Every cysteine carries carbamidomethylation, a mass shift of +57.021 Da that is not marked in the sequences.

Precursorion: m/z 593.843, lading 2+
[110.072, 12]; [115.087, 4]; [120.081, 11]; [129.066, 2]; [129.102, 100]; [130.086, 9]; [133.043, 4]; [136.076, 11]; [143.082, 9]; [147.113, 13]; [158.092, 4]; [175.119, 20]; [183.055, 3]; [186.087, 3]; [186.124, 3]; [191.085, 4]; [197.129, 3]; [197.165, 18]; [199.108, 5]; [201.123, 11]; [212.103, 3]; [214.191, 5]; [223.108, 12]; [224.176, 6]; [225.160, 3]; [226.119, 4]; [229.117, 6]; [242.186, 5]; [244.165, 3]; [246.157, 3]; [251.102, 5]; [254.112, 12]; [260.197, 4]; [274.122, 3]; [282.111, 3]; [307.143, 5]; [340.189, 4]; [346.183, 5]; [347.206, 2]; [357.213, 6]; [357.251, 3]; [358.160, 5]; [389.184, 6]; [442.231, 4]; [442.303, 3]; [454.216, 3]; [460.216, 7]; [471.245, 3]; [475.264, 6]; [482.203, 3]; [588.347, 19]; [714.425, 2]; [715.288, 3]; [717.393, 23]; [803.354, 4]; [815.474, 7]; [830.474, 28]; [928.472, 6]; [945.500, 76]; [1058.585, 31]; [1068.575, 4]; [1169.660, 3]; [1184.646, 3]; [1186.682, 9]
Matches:
#1 KIDIEIQTAR (confident)
Calculated monoisotopic mass: 1185.6717 Da | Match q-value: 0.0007 | Order not fixed by the main ion series: none
Peak assignments: 158.092 y1-NH3+, 175.119 y1+, 201.123 int ID-CO, 214.191 a2+, 224.176 b2-H2O+, 225.160 b2-NH3+, 229.117 int ID, 242.186 b2+, 246.157 y2+, 340.189 b3-NH3+, 347.206 y3+, 357.213 b3+, 358.160 int DIE, 471.245 int IDIE, 475.264 y4+, 588.347 y5+, 717.393 y6+, 830.474 y7+, 928.472 y8-NH3+, 945.500 y8+, 1058.585 y9+, 1186.682 precursor+

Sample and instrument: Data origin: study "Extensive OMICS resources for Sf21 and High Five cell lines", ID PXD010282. Species listed for the study: Spodoptera frugiperda and Trichoplusia ni. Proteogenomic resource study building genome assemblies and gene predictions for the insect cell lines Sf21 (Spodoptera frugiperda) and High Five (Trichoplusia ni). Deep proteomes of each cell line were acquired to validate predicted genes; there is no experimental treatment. Sample conditions: strain: Sf21; material: cells; extract: tryptic peptides, high pH reversed-phase prefractionated; method: MaxQuant Andromeda peak list, HCD FTMS. Protease for the digest: trypsin. Fragment peaks have been charge-reduced to 1+ wherever their charge could be determined.